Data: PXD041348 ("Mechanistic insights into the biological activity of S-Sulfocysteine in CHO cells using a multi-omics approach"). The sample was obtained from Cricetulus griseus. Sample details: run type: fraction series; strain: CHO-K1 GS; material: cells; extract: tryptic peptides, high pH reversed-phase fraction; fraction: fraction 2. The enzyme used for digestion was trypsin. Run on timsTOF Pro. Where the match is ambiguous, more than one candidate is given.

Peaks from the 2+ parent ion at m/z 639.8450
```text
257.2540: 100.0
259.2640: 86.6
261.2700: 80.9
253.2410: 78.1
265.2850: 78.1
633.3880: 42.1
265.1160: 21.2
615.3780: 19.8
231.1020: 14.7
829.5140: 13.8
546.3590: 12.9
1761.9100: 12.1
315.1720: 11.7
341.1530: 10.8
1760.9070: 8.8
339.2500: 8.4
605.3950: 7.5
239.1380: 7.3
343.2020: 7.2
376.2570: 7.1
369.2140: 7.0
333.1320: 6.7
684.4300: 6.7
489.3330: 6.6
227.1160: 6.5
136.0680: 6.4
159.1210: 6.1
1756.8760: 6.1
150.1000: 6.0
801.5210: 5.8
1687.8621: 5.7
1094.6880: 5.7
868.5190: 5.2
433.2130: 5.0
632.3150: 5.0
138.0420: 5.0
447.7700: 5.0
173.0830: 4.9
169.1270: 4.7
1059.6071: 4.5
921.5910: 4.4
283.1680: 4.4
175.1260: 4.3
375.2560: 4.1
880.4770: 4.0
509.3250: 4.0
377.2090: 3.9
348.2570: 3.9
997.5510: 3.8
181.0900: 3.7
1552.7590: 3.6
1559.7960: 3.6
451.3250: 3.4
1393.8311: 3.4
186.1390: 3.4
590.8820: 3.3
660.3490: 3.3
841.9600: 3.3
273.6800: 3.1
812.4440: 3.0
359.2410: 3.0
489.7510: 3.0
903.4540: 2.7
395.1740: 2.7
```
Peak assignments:
ion	m/z
a1	348.2570
b1	376.2570
b2	489.3330
b3	546.3590
a4	605.3950
b4-H2O	615.3780
b4	633.3880
a6	801.5210
b6	829.5140
y9	903.4540
b8	1059.6071
First choice: (tmtpro)-ALGSPVTESN, probability 0.70 or something unlisted, probability 0.30
Neutral mass: 1277.675 Da